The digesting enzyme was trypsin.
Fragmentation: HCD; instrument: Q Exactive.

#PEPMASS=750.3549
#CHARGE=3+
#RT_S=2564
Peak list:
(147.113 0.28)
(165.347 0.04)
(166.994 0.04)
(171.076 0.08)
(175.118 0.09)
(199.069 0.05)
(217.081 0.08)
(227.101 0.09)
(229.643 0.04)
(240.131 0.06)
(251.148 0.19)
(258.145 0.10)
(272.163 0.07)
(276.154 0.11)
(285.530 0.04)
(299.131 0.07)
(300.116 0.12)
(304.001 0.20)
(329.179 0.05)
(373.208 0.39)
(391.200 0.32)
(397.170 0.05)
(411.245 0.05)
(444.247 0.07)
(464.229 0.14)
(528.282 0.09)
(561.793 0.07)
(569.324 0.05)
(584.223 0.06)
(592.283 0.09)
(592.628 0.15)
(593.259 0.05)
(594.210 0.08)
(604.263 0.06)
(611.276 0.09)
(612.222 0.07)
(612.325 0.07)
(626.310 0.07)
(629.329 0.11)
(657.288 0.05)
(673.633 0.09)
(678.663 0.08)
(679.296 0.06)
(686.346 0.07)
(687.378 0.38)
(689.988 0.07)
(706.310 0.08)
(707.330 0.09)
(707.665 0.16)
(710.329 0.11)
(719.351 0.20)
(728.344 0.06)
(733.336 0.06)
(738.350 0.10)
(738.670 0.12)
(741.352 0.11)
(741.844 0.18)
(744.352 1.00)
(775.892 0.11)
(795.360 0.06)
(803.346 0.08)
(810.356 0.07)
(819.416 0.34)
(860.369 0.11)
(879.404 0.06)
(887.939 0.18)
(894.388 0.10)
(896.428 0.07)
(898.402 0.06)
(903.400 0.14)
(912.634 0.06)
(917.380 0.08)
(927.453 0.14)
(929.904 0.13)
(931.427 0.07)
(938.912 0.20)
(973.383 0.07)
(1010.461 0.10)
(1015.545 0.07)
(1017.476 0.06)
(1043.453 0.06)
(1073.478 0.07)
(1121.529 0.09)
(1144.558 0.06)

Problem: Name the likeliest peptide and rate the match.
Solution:
* ESEEHSLWERPQEPAAPEK (99%)

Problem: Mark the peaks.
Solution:
- 147.113: y1
- 276.154: y2
- 373.208: y3
- 444.247: y4
- 258.145: y5++
- 612.325: y6
- 561.793: y10++
- 626.310: y11++
- 719.351: y12++
- 775.892: y13++
- 819.416: y14++
- 887.939: y15++
- 707.330: y18+++
- 217.081: b2
- 612.222: b5
- 903.400: b15++
- 938.912: b16++
- 199.069: b2-H2O
- 594.210: b5-H2O
- 810.356: b13-H2O++
- 894.388: b15-H2O++
- 929.904: b16-H2O++
- 1043.453: b18-NH3++
- 584.223: a5
- 744.352: precursor-H2O+++
- 227.101: int. EP
- 240.131: int. PAA
- 707.665: y18+++ 13C